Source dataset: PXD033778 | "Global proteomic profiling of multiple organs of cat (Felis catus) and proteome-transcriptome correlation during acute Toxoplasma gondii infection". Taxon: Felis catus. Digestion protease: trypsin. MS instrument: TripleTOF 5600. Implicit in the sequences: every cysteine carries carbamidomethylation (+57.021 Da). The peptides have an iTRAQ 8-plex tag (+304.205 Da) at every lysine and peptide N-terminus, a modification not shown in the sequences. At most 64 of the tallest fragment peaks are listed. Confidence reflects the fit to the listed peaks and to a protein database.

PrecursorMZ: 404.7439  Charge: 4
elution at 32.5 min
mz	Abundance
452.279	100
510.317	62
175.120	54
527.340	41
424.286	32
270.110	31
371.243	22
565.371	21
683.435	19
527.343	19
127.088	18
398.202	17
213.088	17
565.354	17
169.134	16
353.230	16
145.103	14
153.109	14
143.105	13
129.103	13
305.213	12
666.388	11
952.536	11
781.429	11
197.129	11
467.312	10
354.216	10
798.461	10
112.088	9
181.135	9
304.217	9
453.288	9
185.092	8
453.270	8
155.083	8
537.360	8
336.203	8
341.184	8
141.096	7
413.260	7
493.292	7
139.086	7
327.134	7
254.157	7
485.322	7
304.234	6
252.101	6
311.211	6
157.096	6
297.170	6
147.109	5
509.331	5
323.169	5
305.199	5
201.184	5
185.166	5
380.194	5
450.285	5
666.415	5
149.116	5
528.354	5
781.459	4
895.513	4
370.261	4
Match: FLVGPDGVPVRR
How sure: 0.99
Calculated monoisotopic mass: 1614.9513 Da; Precursor error: -2.9 ppm; Share of listed intensity explained: 64%; Backbone bonds with an ion: 8 of 11; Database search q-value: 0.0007
Fragment assignments: 452.279 b1, 510.317 y4-NH3, 175.120 y1, 527.340 y4, 424.286 a1, 270.110 int(GPD), 565.371 b2, 683.435 y6, 127.088 int(GP-CO), 213.088 int(PD), 169.134 int(VP-CO), 353.230 int(PVR), 129.103 int(VG-CO), 305.213 tag ion, 952.536 y9, 781.429 y7-NH3, 197.129 int(VP), 798.461 y7, 112.088 imm(R-NH3), 185.092 int(PD-CO), 155.083 int(GP), 413.260 y3-NH3, 327.134 int(GPDG), 157.096 int(VG), 509.331 y4-H2O, 305.199 y5-NH3(2+), 666.415 y6-NH3, 895.513 y8